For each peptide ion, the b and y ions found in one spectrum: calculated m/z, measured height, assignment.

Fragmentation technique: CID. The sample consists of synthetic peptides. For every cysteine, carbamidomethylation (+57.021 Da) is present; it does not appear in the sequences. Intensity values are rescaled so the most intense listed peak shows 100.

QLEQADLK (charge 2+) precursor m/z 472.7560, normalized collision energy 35
147.1128; 13 = y1
242.1499; 15 = b2
260.1969; 86 = y2
287.6634; 2 = y5²⁺
352.1847; 21 = y6²⁺
371.1925; 12 = b3
375.2238; 58 = y3
408.7267; 1 = y7²⁺
446.2609; 100 = y4
499.2511; 1 = b4
570.2882; 1 = b5
574.3195; 62 = y5
685.3151; 38 = b6
703.3621; 42 = y6
798.3992; 3 = b7
816.4462; 3 = y7

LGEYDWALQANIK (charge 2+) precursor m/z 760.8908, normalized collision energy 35
260.1969; 24 = y2
300.1554; 35 = b3
374.2398; 48 = y3
379.2320; 3 = y7²⁺
445.2769; 100 = y4
463.2187; 23 = b4
472.2716; 13 = y8²⁺
573.3355; 98 = y5
578.2457; 51 = b5
611.3168; 24 = y10²⁺
675.8381; 14 = y11²⁺
686.4196; 90 = y6
704.3488; 29 = y12²⁺
757.4567; 10 = y7
764.3250; 1 = b6
835.3621; 30 = b7
943.5359; 85 = y8
948.4462; 37 = b8
1058.5629; 23 = y9
1076.5048; 24 = b9
1147.5419; 8 = b10
1221.6262; 10 = y10
1261.5848; 3 = b11
1350.6688; 4 = y11
1374.6688; 1 = b12
1407.6903; 2 = y12

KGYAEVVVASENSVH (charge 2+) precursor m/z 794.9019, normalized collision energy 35
255.1452; 5 = y2
342.1772; 4 = y3
349.1870; 4 = b3
372.1696; 1 = y7²⁺
374.2054; 1 = b7²⁺
420.2242; 9 = b4
456.2201; 13 = y4
459.2582; 1 = b9²⁺
471.2380; 4 = y9²⁺
502.7742; 1 = b10²⁺
549.2667; 18 = b5
567.2955; 7 = b11²⁺
585.2627; 10 = y5
585.2935; 10 = y11²⁺
624.3170; 2 = b12²⁺
648.3351; 44 = b6
667.8329; 22 = b13²⁺
672.2947; 46 = y6
702.3437; 3 = y13²⁺
717.3672; 4 = b14²⁺
743.3318; 73 = y7
747.4036; 64 = b7
842.4003; 69 = y8
846.4720; 65 = b8
917.5091; 50 = b9
941.4687; 71 = y9
1004.5411; 14 = b10
1040.5371; 35 = y10
1133.5837; 15 = b11
1169.5797; 15 = y11
1240.6168; 9 = y12
1247.6266; 7 = b12
1334.6587; 11 = b13
1403.6802; 5 = y13
1433.7271; 100 = b14
1460.7015; 15 = y14

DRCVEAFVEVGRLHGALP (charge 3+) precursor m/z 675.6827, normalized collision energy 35
216.5866; 1 = b3²⁺
229.1547; 13 = y2
266.1208; 1 = b4²⁺
272.1353; 1 = b2
300.1918; 1 = y3
304.1818; 1 = y6²⁺
357.2133; 1 = y4
366.1607; 1 = b6²⁺
382.2323; 1 = y7²⁺
410.7430; 2 = y8²⁺
432.1660; 1 = b3
439.6949; 4 = b7²⁺
460.2773; 3 = y9²⁺
489.2291; 5 = b8²⁺
494.2722; 4 = y5
524.7985; 1 = y10²⁺
531.2344; 2 = b4
553.7504; 7 = b9²⁺
574.3328; 3 = y11²⁺
603.2846; 7 = b10²⁺
607.3562; 3 = y6
631.7953; 22 = b11²⁺
647.8669; 12 = y12²⁺
660.2770; 9 = b5
683.3855; 1 = y13²⁺
709.8459; 4 = b12²⁺
731.3141; 3 = b6
763.4573; 3 = y7
766.3879; 20 = b13²⁺
797.4410; 1 = y15²⁺
820.4788; 10 = y8
834.9174; 42 = b14²⁺
863.4281; 6 = b15²⁺
877.4564; 2 = y16²⁺
878.3825; 9 = b7
898.9467; 66 = b16²⁺
919.5472; 3 = y9
955.4887; 100 = b17²⁺
955.5069; 100 = y17²⁺
977.4509; 4 = b8
1048.5898; 2 = y10
1106.4935; 6 = b9
1147.6582; 1 = y11
1205.5619; 1 = b10
1262.5834; 1 = b11
1365.7638; 1 = y13